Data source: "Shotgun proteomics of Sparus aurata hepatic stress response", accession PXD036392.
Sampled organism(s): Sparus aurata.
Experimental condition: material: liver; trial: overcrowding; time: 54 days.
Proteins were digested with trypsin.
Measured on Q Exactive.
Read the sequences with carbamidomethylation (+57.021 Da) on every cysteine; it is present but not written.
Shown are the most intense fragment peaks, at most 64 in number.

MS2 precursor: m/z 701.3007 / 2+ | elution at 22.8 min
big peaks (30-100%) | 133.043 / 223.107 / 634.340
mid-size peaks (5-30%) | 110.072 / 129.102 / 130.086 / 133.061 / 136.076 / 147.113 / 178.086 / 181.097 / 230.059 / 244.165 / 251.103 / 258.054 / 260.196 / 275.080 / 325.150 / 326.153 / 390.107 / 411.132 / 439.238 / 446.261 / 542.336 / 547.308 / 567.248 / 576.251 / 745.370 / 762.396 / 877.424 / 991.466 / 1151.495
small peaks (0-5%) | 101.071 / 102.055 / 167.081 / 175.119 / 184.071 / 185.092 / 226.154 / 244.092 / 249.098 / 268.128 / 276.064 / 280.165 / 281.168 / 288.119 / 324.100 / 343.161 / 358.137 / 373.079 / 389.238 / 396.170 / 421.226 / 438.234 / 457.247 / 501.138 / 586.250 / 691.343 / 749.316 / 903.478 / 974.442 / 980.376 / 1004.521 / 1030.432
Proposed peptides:
  SYCNDQSTGEIK (prob. 99%)
Modifications: only the fixed ones; Formula: C56H88N16O24S; Calculated mass: 1400.5878 Da; Cleavages seen: 10 of 11; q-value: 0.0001; Measured neutral mass: 1400.587 Da; Residues whose order the peaks leave open: S1-Y2
Matched peaks:
147.113 → y1
260.196 → y2
389.238 → y3
446.261 → y4
547.308 → y5
634.340 → y6
762.396 → y7
877.424 → y8
991.466 → y9
1151.495 → y10
576.251 → y10^2
251.103 → b2
411.132 → b3
129.102 → y1-18
130.086 → y1-17
745.370 → y7-17
974.442 → y9-17
567.248 → y10-18^2
223.107 → a2
244.092 → internal DQ
275.080 → internal CN
288.119 → internal TGE
324.100 → internal YC
358.137 → internal NDQ
390.107 → internal CND
101.071 → Q immonium
102.055 → E immonium
133.043 → C(cam) immonium
136.076 → Y immonium